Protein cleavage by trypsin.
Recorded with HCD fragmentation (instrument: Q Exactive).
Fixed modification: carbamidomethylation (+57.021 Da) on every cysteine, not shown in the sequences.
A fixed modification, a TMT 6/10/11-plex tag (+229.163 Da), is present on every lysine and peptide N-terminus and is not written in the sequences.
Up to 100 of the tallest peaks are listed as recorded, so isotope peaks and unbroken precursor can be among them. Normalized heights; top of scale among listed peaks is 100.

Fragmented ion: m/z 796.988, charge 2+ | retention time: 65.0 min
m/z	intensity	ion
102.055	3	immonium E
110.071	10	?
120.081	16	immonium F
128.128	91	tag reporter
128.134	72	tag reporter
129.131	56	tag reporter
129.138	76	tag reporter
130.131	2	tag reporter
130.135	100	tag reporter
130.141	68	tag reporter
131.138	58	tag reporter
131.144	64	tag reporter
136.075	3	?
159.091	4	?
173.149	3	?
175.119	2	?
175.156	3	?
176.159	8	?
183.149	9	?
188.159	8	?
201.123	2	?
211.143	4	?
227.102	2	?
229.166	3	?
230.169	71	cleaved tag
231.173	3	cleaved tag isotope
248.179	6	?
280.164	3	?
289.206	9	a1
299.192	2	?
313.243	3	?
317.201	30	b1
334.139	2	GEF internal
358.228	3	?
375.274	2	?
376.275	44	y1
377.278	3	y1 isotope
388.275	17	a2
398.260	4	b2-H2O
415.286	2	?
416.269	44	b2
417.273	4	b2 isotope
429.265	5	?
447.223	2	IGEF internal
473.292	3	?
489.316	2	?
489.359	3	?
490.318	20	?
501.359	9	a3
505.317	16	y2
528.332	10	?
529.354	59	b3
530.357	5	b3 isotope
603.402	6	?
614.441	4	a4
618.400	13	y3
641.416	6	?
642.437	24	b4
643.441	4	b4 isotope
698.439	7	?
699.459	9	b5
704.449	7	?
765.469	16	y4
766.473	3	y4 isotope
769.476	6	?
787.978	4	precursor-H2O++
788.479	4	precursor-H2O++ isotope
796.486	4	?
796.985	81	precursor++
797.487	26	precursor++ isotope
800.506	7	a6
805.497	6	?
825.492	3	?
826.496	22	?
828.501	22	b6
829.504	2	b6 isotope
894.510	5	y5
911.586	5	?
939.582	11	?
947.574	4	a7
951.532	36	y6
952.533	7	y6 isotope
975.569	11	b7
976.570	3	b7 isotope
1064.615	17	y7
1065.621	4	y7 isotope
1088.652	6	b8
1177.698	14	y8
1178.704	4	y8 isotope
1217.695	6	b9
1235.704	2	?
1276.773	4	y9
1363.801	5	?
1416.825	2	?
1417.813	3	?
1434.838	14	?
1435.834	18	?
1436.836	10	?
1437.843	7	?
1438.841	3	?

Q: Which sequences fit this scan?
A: SVLIGEFLEK
Probability: 0.99

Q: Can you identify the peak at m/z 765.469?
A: Ion: y4. m/z: 765.469. Corresponds to the last 4 residues (FLEK), charge 1+.

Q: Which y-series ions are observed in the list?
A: y1, y2, y3, y4, y5, y6, y7, y8 and y9.

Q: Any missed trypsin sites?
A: Missed cleavages: none.

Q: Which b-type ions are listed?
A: b1, b2, b3, b4, b5, b6, b7, b8 and b9.